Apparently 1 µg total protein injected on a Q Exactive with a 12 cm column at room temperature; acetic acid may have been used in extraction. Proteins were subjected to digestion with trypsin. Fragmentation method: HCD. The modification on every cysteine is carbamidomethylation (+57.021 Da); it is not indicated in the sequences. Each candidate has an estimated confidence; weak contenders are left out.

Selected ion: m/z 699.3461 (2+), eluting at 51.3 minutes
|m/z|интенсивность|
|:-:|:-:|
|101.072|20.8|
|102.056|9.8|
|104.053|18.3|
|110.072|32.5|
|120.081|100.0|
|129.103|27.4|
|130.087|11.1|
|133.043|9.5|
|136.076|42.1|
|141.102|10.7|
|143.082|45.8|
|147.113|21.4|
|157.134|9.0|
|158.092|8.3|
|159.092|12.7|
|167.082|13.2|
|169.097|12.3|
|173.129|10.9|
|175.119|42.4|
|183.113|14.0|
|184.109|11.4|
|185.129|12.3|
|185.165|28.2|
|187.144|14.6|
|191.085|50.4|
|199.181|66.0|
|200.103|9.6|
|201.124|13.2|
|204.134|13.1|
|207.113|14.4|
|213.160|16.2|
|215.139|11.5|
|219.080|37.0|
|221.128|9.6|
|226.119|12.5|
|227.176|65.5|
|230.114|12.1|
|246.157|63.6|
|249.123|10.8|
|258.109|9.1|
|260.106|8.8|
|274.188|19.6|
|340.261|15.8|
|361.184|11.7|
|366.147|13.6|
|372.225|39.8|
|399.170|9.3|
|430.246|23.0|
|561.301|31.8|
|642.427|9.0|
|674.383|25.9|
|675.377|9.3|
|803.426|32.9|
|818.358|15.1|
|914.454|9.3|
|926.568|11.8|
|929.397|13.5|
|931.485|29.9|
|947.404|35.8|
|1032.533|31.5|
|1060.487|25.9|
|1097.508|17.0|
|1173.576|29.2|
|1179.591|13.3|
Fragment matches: 101.072 (imm. Q), 102.056 (imm. E), 104.053 (imm. M), 120.081 (imm. F), 158.092 (y1-NH3), 175.119 (y1), 191.085 (a2), 219.080 (b2), 246.157 (y2), 361.184 (y3), 366.147 (b3), 561.301 (y5), 674.383 (y6), 803.426 (y7), 914.454 (y8-NH3), 931.485 (y8), 1032.533 (y9), 1179.591 (y10)
Peptide: SMFTQEISLDAR
Est. probability: 90%
Modifications: none
Chemical formula: C59H96N16O21S
Monoisotopic mass: 1396.6657 Da
Explained intensity: 38%
Stretches of unproven order: S1-M2, S8-L9